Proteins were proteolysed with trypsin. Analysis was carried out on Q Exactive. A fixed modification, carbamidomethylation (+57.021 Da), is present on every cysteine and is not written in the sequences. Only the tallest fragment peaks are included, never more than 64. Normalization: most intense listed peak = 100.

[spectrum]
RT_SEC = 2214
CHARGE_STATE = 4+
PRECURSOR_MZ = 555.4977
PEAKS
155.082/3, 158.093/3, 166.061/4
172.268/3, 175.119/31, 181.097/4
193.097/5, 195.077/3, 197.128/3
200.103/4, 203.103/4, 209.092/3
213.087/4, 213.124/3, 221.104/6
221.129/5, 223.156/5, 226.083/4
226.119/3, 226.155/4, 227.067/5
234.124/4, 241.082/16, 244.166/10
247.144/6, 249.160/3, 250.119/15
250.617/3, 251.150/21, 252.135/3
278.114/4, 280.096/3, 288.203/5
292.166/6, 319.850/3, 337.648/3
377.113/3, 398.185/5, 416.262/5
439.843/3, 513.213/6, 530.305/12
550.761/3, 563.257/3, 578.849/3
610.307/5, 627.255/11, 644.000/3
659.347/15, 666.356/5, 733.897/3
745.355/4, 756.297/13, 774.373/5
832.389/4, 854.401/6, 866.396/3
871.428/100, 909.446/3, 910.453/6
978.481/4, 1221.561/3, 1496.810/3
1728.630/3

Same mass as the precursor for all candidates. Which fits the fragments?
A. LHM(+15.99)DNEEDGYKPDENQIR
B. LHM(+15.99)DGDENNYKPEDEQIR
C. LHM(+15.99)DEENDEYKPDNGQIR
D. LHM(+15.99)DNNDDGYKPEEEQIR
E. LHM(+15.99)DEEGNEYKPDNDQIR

The answer is A, LHM(+15.99)DNEEDGYKPDENQIR.

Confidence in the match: 99%
Ion assignments: 175.119 [y1+] | 288.203 [y2+] | 416.262 [y3+] | 530.305 [y4+] | 659.347 [y5+] | 774.373 [y6+] | 871.428 [y7+] | 610.307 [y10++] | 251.150 [b2+] | 398.185 [b3+] | 513.213 [b4+] | 627.255 [b5+] | 756.297 [b6+] | 158.093 [y1-NH3+] | 854.401 [y7-NH3+] | 563.257 [b5-CH4SO+] | 223.156 [a2+] | 213.087 [internal PD] | 226.155 [internal KP] | 292.166 [internal YK] | 377.113 [internal M(+15.99)DN]